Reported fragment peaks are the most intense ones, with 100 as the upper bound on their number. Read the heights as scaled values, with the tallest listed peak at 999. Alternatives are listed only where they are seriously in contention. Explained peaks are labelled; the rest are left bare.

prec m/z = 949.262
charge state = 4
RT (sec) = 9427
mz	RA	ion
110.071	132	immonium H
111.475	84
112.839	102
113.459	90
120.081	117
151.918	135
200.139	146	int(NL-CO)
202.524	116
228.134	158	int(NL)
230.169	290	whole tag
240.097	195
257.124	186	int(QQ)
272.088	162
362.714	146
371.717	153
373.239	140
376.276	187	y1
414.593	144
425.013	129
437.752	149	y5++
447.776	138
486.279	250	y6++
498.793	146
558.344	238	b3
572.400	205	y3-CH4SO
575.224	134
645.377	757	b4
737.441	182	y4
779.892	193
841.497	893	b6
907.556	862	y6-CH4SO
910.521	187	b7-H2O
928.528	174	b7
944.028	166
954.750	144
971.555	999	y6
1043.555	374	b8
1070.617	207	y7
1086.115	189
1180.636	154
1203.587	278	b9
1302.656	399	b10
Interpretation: (+229.16)-TNLSPVSDC(+57.02)VQQVVELLQEQNIVPHTIM(+15.99)K(+229.16)
Probability correct: 90%
Competing matches: none found
PTMs: a TMT 6/10/11-plex tag on the N-terminus, carbamidomethylation on C9, oxidation on M28 and a TMT 6/10/11-plex tag on K29 | Formula: C159[13C]8H279N41[15N]2O52S2 | Intensity explained: 71% | Backbone bonds with an ion: 12 of 28 | Observed mass: 3793.019 Da | Order not fixed by the main ion series: T1-L3, P5-V6, Q11-I22, T26-M28

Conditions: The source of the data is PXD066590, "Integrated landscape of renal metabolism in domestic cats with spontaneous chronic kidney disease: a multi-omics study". Species sampled: Felis catus. Conditions of this sample: material: kidney medulla. Cleaved with trypsin. The instrument in this experiment was Orbitrap Fusion Lumos.